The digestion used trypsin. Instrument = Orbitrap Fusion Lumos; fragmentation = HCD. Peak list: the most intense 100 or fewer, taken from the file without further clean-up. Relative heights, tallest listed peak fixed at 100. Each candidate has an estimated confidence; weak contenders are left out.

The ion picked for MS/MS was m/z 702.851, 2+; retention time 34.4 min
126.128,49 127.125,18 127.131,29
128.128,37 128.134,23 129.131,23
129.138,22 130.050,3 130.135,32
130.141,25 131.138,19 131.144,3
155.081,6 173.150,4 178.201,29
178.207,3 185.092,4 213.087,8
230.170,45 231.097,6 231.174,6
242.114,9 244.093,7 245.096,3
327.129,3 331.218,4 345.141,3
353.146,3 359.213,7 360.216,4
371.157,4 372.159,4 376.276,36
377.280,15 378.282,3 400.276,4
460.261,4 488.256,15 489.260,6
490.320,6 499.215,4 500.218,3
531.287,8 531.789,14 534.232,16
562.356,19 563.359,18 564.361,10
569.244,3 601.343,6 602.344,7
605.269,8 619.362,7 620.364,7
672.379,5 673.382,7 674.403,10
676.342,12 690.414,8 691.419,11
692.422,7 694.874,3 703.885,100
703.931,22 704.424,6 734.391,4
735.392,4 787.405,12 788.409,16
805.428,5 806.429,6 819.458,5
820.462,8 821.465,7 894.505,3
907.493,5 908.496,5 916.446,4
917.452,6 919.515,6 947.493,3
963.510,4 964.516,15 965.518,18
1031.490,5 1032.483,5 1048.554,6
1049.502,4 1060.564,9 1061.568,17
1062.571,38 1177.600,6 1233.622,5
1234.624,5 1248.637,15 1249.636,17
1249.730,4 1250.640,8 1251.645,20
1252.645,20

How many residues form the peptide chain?
A total of 11 residues.

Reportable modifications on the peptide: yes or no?
Yes, this peptide has a TMT 6/10/11-plex tag on K11.

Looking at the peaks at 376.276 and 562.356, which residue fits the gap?
Measured gap 186.080 versus residue mass 186.079: a match to tryptophan (W).

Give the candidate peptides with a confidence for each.
GGETPGSEQWK(+229.16) - confident, 99%

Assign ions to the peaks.
y(1) (376.276) | y(2) (562.356) | y(3) (690.414) | y(4) (819.458) | y(6) (963.510) | y(7) (1060.564) | b(3) (244.093) | b(4) (345.141) | b(6) (499.215) | y(3)-17 (673.382) | b(4)-18 (327.129) | tag ion (230.170) | tag reporter (126.128) | tag reporter (127.125) | tag reporter (127.131) | tag reporter (128.128) | tag reporter (128.134) | tag reporter (129.131) | tag reporter (129.138) | tag reporter (130.135) | tag reporter (130.141) | tag reporter (131.138) | tag reporter (131.144) | tag ion+i (231.174) | b(3)+i (245.096) | y(1)+i (377.280) | y(1)+2i (378.282)

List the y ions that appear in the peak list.
y1, y2, y3, y4, y6 and y7.

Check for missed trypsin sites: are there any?
There are none.

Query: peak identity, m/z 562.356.
m/z 562.356 represents y(2), namely the last 2 residues (WK), charge 1+.

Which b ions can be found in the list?
b3, b4 and b6.